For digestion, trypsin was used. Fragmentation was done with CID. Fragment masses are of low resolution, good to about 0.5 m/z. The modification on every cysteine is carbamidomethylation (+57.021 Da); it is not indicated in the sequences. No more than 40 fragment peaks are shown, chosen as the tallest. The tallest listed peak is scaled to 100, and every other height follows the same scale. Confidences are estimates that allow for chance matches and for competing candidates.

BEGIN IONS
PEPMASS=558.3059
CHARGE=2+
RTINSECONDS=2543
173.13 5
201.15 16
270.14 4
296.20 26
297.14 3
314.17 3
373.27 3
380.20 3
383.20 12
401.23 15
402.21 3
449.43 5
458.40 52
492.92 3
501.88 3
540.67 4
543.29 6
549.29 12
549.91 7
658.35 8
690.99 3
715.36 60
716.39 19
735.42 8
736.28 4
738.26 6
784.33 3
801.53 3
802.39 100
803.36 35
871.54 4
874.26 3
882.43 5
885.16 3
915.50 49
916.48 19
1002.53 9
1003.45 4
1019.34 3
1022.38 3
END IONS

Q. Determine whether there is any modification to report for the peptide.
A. Yes. Reportable: a heavy SILAC label on K10.

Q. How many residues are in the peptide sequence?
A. Peptide length = 10 residues.

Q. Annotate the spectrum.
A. 802.39 (y(7)), 715.36 (y(6)), 458.40 (y(8)++ or b(5)), 915.50 (y(8)), 803.36 (y(7) 13C), 296.20 (b(3)-H2O), 916.48 (y(8) 13C), 716.39 (y(6) 13C), 201.15 (b(2)), 401.23 (b(4)), 549.29 (precursor-H2O++), 383.20 (b(4)-H2O), 1002.53 (y(9)), 658.35 (y(5)), 543.29 (y(4)), 173.13 (a(2)), 1003.45 (y(9) 13C), 314.17 (b(3)), 380.20 (y(3)), 402.21 (b(4) 13C), 373.27 (a(4)), 501.88 (y(9)++), 784.33 (y(7)-H2O)

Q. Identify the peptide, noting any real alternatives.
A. LSISGDYNLK[Label:13C(6)], 0.99

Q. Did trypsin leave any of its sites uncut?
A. None were missed.